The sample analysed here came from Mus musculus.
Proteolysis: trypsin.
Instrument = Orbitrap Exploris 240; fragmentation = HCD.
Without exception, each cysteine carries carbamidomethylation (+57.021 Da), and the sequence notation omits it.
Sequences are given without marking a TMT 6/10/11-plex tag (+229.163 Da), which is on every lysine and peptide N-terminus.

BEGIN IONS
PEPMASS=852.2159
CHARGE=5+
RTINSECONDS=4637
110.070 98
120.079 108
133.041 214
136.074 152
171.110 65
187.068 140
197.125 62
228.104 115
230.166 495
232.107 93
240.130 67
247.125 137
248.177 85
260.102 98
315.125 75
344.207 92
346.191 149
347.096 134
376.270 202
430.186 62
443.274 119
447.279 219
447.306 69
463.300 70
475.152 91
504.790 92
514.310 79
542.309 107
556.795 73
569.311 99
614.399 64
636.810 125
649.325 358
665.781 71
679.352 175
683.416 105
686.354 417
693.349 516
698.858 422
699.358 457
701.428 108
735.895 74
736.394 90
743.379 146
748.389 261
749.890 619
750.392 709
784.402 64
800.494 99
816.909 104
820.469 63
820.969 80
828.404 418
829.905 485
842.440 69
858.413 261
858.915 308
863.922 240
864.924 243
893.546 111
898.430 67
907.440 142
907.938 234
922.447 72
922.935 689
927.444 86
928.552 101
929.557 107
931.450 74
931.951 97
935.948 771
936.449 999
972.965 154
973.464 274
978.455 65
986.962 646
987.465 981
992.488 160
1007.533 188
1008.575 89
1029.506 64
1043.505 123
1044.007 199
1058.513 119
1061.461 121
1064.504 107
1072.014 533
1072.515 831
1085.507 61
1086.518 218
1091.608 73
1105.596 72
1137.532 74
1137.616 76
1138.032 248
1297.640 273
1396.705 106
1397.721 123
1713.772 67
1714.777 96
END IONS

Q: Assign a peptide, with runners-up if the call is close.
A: NVAGDGVNRCILCGEQLGMLGSACVVCEDCKK
Reliability: confident

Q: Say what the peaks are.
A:
- C(cam) immonium, 133.041
- int(VA), 171.110
- int(GE), 187.068
- intact tag, 230.166
- int(CV-CO), 232.107
- int(CV), 260.102
- int(GEQ), 315.125
- b1+, 344.207
- int(CGE), 347.096
- y1+, 376.270
- b2+, 443.274
- y3++, 447.279
- int(CGEQ), 475.152
- y4++, 504.790
- b3+, 514.310
- b9++, 556.795
- y5++, 569.311
- b10++, 636.810
- y6++, 649.325
- b5+, 686.354
- b11++, 693.349
- y7++, 698.858
- y7++ isotope, 699.358
- b6+, 743.379
- y8++, 748.389
- b12++, 749.890
- b12++ isotope, 750.392
- y9++, 828.404
- b13++, 829.905
- b7+, 842.440
- b14++, 858.413
- b14++ isotope, 858.915
- y10++, 863.922
- y3+, 893.546
- y11-H2O++, 898.430
- y11++, 907.440
- y11++ isotope, 907.938
- b15++, 922.935
- y12-NH3++, 927.444
- y12++, 935.948
- y12++ isotope, 936.449
- b16-NH3++, 978.455
- b16++, 986.962
- b16++ isotope, 987.465
- y13++, 992.488
- y4+, 1008.575
- b17++, 1043.505
- b17++ isotope, 1044.007
- b18++, 1072.014
- b18++ isotope, 1072.515
- y15++, 1086.518
- b19++, 1137.532
- y5+, 1137.616
- y6+, 1297.640
- y7+, 1396.705

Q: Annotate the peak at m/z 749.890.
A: The peak at m/z 749.890 is b12++: the first 12 residues (NVAGDGVNRCIL), charge 2+.

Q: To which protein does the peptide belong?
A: Rabphilin-3A (Rph3a, P47708), residues 85 to 116.